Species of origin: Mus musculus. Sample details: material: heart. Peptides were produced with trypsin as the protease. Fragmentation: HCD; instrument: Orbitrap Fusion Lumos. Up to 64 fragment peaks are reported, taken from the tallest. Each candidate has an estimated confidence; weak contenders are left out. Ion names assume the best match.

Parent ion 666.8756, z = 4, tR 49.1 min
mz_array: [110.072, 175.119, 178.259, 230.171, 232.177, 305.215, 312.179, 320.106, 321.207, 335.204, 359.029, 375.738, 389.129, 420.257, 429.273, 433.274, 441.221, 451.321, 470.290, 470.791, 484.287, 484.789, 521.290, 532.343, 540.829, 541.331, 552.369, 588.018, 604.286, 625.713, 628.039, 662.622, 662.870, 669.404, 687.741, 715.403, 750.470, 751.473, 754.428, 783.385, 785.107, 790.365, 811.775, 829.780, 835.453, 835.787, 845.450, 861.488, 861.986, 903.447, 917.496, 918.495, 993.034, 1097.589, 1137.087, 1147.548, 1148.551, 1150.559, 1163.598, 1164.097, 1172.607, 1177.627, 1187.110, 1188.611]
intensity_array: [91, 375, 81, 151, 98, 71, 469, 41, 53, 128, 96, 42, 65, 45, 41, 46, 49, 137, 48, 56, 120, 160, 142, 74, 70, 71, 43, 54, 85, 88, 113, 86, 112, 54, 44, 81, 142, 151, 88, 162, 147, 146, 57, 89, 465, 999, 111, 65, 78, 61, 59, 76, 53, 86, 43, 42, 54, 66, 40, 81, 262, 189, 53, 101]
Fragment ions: Imm-H 110.072, y1 175.119, intact tag 305.215, y2 312.179, y3 441.221, b2 521.290, b7+++ 588.018, y4 604.286, b8+++ 625.713, y9+++ 628.039, p-NH3++++ 662.622, p-NH3++++ isotope 662.870, b9+++ 687.741, y11+++ 715.403, b4 783.385, b11+++ 785.107, y5 790.365, y6 903.447
Possible peptides:
1) [TMTpro]-TDFDK[TMTpro]NK[TMTpro]IWYEHR [99%]
Modifications: a TMTpro tag on the N-terminus, a TMTpro tag on K5 and a TMTpro tag on K7
Elemental formula: C104[13C]21H189N25[15N]6O32
Theoretical neutral mass: 2663.4642 Da
Intensity explained: 31%
Protein's organism: Mus musculus